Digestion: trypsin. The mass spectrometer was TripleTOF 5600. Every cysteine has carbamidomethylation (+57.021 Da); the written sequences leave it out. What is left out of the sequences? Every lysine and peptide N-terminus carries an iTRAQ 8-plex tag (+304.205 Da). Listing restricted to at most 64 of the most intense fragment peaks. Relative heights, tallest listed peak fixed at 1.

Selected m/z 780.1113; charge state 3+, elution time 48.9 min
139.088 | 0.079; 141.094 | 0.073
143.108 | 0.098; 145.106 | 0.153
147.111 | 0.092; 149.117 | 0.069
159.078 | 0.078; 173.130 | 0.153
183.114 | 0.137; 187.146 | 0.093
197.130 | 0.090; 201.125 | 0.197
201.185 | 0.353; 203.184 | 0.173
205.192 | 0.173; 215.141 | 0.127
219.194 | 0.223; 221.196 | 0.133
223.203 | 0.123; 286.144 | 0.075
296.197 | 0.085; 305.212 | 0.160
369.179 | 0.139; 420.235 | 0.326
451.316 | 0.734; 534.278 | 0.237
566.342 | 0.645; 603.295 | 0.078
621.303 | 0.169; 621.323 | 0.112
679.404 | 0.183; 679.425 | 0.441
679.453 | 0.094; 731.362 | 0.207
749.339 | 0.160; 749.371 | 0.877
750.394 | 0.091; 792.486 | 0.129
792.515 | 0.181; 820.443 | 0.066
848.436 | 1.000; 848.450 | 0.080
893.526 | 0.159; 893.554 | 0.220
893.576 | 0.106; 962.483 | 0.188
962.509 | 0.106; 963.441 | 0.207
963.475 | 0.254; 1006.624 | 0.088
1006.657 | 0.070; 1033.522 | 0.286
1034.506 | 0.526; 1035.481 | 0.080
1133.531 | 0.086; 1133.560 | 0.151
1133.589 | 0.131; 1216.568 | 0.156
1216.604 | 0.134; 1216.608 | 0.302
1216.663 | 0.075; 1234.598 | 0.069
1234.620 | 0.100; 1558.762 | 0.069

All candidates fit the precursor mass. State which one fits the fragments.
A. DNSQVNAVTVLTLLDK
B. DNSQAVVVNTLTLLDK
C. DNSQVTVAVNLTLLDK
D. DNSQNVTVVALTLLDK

Option A, DNSQVNAVTVLTLLDK. b and y ions matched: 13 for A, 10 for B, 11 for C and 11 for D.

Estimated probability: 90%
Marked peaks:
451.316  y1
566.342  y2
679.425  y3
792.515  y4
893.554  y5
1006.657  y6
420.235  b1
534.278  b2
621.323  b3
749.371  b4
848.436  b5
962.483  b6
1033.522  b7
603.295  b3-H2O
731.362  b4-H2O
1216.608  b9-NH3
820.443  a5
183.114  int. VT-H2O
201.125  int. VT
305.212  tag ion